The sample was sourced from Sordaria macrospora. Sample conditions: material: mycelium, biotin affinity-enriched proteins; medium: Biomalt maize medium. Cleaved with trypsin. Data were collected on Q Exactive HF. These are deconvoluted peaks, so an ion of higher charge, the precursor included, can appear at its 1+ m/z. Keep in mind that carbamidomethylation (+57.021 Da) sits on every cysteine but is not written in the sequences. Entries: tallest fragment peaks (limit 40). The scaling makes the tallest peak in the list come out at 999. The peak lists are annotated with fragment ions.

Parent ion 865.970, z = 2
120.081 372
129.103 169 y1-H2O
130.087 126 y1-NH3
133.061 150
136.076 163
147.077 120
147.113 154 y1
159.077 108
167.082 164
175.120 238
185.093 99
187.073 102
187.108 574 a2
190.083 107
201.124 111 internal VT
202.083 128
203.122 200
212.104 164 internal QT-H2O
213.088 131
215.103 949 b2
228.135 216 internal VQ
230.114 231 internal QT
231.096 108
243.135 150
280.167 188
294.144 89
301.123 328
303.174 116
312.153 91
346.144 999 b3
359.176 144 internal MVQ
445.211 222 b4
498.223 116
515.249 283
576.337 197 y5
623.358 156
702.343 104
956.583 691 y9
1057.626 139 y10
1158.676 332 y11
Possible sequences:
* DVMVQTTPALVTQLSK [99%]
Mods: none
Formula: C75H131N19O25S
Calculated mass: 1729.9284 Da
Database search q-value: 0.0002
From protein: RCC1-like domain-containing protein (SMACR_00722, A0A8S9A1E7)
Residues: 352-367
Species: Sordaria macrospora
Precursor neutral mass: 1729.925 Da